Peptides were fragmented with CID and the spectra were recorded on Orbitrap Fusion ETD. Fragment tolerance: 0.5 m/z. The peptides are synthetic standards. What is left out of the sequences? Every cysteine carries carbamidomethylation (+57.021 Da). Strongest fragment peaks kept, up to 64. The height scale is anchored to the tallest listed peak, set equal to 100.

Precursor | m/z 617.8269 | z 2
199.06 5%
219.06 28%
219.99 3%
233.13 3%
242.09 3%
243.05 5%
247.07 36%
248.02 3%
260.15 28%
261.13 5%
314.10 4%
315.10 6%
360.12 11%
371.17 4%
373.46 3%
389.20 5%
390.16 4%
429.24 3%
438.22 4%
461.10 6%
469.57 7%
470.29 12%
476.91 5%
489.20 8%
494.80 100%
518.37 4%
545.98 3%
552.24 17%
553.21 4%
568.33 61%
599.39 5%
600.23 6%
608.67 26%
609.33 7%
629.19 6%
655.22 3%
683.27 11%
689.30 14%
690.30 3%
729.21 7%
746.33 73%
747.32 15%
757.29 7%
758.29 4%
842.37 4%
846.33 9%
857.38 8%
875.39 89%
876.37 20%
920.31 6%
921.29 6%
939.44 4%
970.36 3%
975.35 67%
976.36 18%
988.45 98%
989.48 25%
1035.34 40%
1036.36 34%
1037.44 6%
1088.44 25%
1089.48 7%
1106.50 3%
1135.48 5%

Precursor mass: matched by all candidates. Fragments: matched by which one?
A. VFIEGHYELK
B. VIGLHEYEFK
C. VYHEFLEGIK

Choice A, VFIEGHYELK. A count of matched b and y ions gives 20 for A, 4 for B and 5 for C.

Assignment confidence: 0.99
Explained peaks: 219.06 [a2]; 242.09 [y2-18]; 243.05 [y2-17]; 247.07 [b2]; 260.15 [y2]; 360.12 [b3]; 371.17 [y3-18]; 389.20 [y3]; 438.22 [y7^2]; 489.20 [b4]; 494.80 [y8^2]; 552.24 [y4]; 553.21 [y4 iso1]; 568.33 [y9^2]; 608.67 [parent-18^2]; 683.27 [b6]; 689.30 [y5]; 690.30 [y5 iso1]; 729.21 [y6-17]; 746.33 [y6]; 747.32 [y6 iso1]; 846.33 [b7]; 857.38 [y7-18]; 875.39 [y7]; 876.37 [y7 iso1]; 970.36 [y8-18]; 975.35 [b8]; 976.36 [b8 iso1]; 988.45 [y8]; 989.48 [y8 iso1]; 1088.44 [b9]; 1089.48 [b9 iso1]; 1135.48 [y9]